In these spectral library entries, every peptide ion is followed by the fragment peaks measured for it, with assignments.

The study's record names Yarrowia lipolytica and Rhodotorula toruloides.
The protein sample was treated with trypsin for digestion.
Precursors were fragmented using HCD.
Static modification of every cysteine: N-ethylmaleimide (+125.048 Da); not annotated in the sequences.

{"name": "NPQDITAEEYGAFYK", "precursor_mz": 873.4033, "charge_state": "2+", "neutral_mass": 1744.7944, "mass_to_charge": [114.473, 129.192, 142.303, 162.115, 175.065, 178.310, 178.329, 201.882, 226.190, 323.134, 340.160, 341.146, 438.159, 455.187, 457.243, 551.256, 782.907, 816.379, 877.401, 1006.455, 1077.486, 1178.532, 1291.623, 1406.636, 1534.704], "int": [89, 89, 89, 94, 113, 366, 228, 133, 127, 179, 184, 302, 175, 329, 205, 121, 132, 351, 234, 221, 426, 1000, 312, 391, 147], "label": ["", "", "", "", "", "", "", "", "", "b3-NH3", "b3", "internal-PQD", "b4-NH3", "b4", "y3", "", "", "y14++", "y7", "y8", "y9", "y10", "y11", "y12", "y13"]}
Match confidence: near certain, 99%

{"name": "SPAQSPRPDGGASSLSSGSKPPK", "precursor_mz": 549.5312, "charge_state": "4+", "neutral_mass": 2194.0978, "mass_to_charge": [129.101, 130.086, 134.842, 137.321, 137.332, 143.117, 147.112, 157.096, 158.091, 171.112, 175.101, 175.118, 178.323, 182.496, 183.147, 185.091, 227.113, 238.119, 244.140, 244.166, 256.129, 297.155, 316.100, 330.138, 341.218, 344.092, 350.704, 384.187, 394.220, 415.187, 420.535, 427.740, 455.195, 464.569, 468.733, 470.233, 471.228, 499.242, 504.728, 514.251, 516.241, 523.275, 525.250, 526.297, 527.295, 527.775, 528.024, 531.251, 534.253, 540.255, 543.289, 545.022, 555.329, 561.271, 575.641, 584.264, 595.782, 604.280, 604.647, 604.786, 613.369, 630.328, 639.299, 641.665, 647.333, 648.306, 665.006, 671.014, 695.837, 700.399, 703.370, 704.850, 734.390, 736.357, 738.361, 751.442, 752.385, 787.433, 854.477, 900.503, 909.395, 923.497, 927.403, 951.398, 1016.308, 1421.672], "int": [146, 53, 27, 71, 74, 187, 147, 196, 36, 125, 45, 623, 85, 32, 38, 170, 490, 73, 441, 48, 107, 38, 60, 58, 329, 46, 114, 93, 259, 37, 44, 109, 68, 37, 172, 50, 50, 51, 46, 47, 60, 53, 143, 168, 186, 515, 162, 101, 282, 607, 110, 83, 61, 87, 108, 80, 138, 64, 239, 169, 198, 210, 323, 52, 292, 328, 53, 358, 119, 288, 78, 113, 66, 64, 46, 67, 58, 426, 1000, 73, 146, 572, 171, 129, 46, 45], "label": ["y1-H2O", "y1-NH3", "", "", "", "", "y1", "a2", "", "y3++", "", "", "", "", "", "b2", "", "b3-H2O", "", "y2", "b3", "internal-PAQ", "", "", "y3", "", "y7++", "b4", "y8++", "", "", "", "", "", "b9++", "", "b5", "", "", "", "", "", "", "", "", "y22++++", "y22++++ isotope", "", "", "", "y17+++", "p-H2O++++", "", "b12++", "y18+++", "", "b13-H2O++", "", "y19+++", "b13++", "y6", "y14++", "b14-H2O++", "", "y20+++", "b14++", "", "y21+++", "b15-H2O++", "y7", "y22+++", "b15++", "", "", "", "", "", "y8", "", "y9", "", "", "", "", "", ""]}
Match confidence: near certain, 99%

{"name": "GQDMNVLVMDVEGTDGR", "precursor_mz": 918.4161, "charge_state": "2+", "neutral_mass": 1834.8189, "mass_to_charge": [119.829, 119.837, 132.393, 132.403, 169.061, 175.119, 178.318, 186.087, 195.100, 232.141, 246.091, 284.089, 301.115, 327.202, 345.160, 347.168, 356.157, 361.118, 400.181, 413.217, 430.233, 448.214, 453.530, 458.242, 460.186, 505.238, 517.209, 529.172, 546.195, 556.249, 573.272, 600.246, 610.229, 611.213, 617.274, 628.241, 634.281, 645.267, 672.343, 713.330, 724.304, 733.349, 740.342, 741.326, 758.351, 823.357, 840.394, 848.375, 857.418, 900.491, 961.403, 979.415, 1060.474, 1078.483, 1173.556, 1191.250, 1191.567, 1290.635, 1404.677, 1535.711, 1536.245, 1650.745], "int": [22, 11, 30, 16, 36, 18, 75, 57, 13, 147, 25, 39, 185, 19, 26, 38, 38, 68, 18, 17, 33, 18, 24, 19, 81, 164, 21, 101, 33, 19, 28, 44, 32, 26, 26, 172, 111, 149, 40, 45, 32, 185, 28, 74, 58, 19, 33, 229, 73, 40, 19, 745, 23, 719, 21, 33, 1000, 221, 268, 41, 17, 77], "label": ["", "", "", "", "b2-NH3", "y1", "", "b2", "", "y2", "internal-MN", "b3-NH3", "b3", "internal-NVL", "internal-MNV", "y3", "", "internal-DMN", "", "", "", "y4", "", "internal-MNVL", "internal-DMNV", "y5", "", "b5-NH3", "b5", "", "", "", "", "", "a6", "b6-NH3", "y6", "b6", "", "", "", "y7", "b7-H2O", "b7-NH3", "b7", "", "b8-NH3", "y8", "b8", "", "y9-H2O", "y9", "y10-H2O", "y10", "y11-H2O", "", "y11", "y12", "y13", "y14", "", "y15"]}
Match confidence: near certain, 99%

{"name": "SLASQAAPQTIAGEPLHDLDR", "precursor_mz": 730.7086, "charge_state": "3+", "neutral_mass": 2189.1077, "mass_to_charge": [112.034, 173.114, 173.127, 175.117, 178.315, 178.332, 188.549, 199.180, 201.122, 226.117, 272.160, 287.134, 309.155, 327.162, 358.169, 383.199, 403.230, 422.239, 429.207, 470.229, 514.278, 518.260, 540.276, 542.274, 561.779, 605.309, 613.308, 655.319, 659.836, 772.396, 781.401, 816.918, 852.439, 865.450, 907.948, 916.464, 959.983, 960.462, 994.508, 995.498, 1051.518, 1122.549, 1235.630, 1336.699, 1561.792], "int": [22, 31, 384, 58, 126, 57, 28, 34, 294, 102, 101, 86, 61, 55, 59, 37, 55, 45, 41, 60, 43, 39, 71, 61, 74, 47, 120, 47, 39, 71, 1000, 411, 271, 243, 95, 112, 201, 41, 43, 169, 287, 313, 65, 122, 153], "label": ["", "", "a2", "y1", "", "", "", "", "b2", "internal-PQ", "b3", "internal-ASQ", "", "", "internal-ASQA", "", "y3", "", "", "b5-NH3", "", "y4", "b6-H2O", "", "y10++", "", "", "y5", "y12-H2O++", "y14-H2O++", "y14++", "y15++", "y16++", "y7", "y17-NH3++", "y17++", "y18++", "", "y8", "y19++", "y9", "y10", "y11", "y12", "y14"]}
Match confidence: near certain, 99%

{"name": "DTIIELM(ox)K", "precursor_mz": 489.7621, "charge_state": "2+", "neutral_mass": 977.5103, "mass_to_charge": [110.071, 120.080, 126.055, 129.102, 130.086, 136.075, 144.065, 147.112, 170.092, 171.076, 175.119, 178.322, 187.144, 189.087, 197.127, 198.089, 199.071, 199.180, 207.124, 209.754, 215.140, 217.081, 217.133, 227.065, 227.175, 229.117, 230.149, 233.128, 243.134, 245.076, 245.127, 261.123, 274.187, 275.176, 278.153, 284.160, 294.148, 298.139, 302.168, 312.155, 312.196, 316.165, 326.135, 330.166, 343.233, 344.147, 356.217, 359.646, 359.698, 360.158, 367.690, 372.153, 381.725, 390.167, 391.239, 403.230, 407.232, 441.230, 445.206, 454.265, 457.758, 469.288, 472.277, 474.267, 480.758, 503.254, 506.264, 518.266, 536.275, 536.364, 570.202, 585.361, 617.295, 620.294, 621.335, 635.306, 644.320, 649.359, 650.349, 698.444, 715.395, 718.387, 734.375, 734.733, 743.387, 762.441, 849.403, 881.448], "int": [25, 24, 16, 34, 27, 56, 105, 75, 16, 27, 31, 51, 31, 246, 18, 10, 82, 68, 34, 10, 18, 226, 38, 17, 42, 11, 15, 503, 15, 14, 23, 172, 57, 16, 33, 75, 76, 26, 17, 247, 11, 15, 20, 67, 27, 15, 35, 18, 356, 10, 11, 11, 73, 11, 26, 13, 120, 53, 19, 12, 21, 13, 66, 81, 40, 27, 69, 47, 309, 20, 20, 204, 37, 15, 110, 131, 39, 733, 19, 140, 23, 1000, 56, 11, 115, 365, 23, 60], "label": ["", "", "", "y1-H2O", "y1-NH3", "", "", "y1", "", "", "", "", "", "a2", "", "", "b2-H2O", "", "", "", "", "b2", "", "", "", "", "y2-CH4SO", "", "", "", "", "", "", "", "", "", "y2", "", "a3", "b3-H2O", "", "", "", "b3", "y3-CH4SO", "", "internal-IIE", "", "", "", "", "", "y6++", "internal-ELM(ox)", "", "", "y3", "", "", "", "", "", "y4-CH4SO", "", "p-H2O++", "internal-IELM(ox)", "", "y4-H2O", "y4", "", "", "y5-CH4SO", "", "", "", "", "", "y5", "", "y6-CH4SO", "", "", "", "", "", "y6", "", ""]}
Match confidence: near certain, 99%